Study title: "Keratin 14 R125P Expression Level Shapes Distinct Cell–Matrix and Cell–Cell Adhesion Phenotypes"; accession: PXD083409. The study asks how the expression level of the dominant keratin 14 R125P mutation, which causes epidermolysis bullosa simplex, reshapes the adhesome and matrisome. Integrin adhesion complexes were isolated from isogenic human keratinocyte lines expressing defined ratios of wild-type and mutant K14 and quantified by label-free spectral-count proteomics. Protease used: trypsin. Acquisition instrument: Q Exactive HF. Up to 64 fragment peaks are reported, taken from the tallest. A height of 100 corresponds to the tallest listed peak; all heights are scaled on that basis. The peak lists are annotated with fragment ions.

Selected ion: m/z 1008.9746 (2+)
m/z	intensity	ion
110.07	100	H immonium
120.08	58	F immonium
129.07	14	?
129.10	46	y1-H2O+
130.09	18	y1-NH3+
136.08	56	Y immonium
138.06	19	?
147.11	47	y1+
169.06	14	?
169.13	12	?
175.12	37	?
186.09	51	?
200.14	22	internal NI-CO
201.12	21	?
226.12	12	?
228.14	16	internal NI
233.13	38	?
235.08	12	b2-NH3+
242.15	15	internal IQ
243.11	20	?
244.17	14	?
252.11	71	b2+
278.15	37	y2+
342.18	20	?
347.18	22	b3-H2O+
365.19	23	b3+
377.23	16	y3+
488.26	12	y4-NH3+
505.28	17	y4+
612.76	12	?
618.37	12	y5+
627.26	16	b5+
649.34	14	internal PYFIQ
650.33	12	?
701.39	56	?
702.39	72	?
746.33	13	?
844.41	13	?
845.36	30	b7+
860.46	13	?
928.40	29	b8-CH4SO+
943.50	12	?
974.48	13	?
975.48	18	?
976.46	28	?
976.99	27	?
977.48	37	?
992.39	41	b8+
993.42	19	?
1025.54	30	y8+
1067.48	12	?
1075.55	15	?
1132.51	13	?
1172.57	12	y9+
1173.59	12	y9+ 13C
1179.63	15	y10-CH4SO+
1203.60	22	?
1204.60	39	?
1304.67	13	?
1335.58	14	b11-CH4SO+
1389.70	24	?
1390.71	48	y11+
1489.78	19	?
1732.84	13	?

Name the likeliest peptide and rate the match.
1. HNIM(+15.99)DFAM(+15.99)PYFIQVMK (confidence 99%)

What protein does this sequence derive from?
Clathrin heavy chain 1 (CLTC, Q00610), residues 1589 to 1604.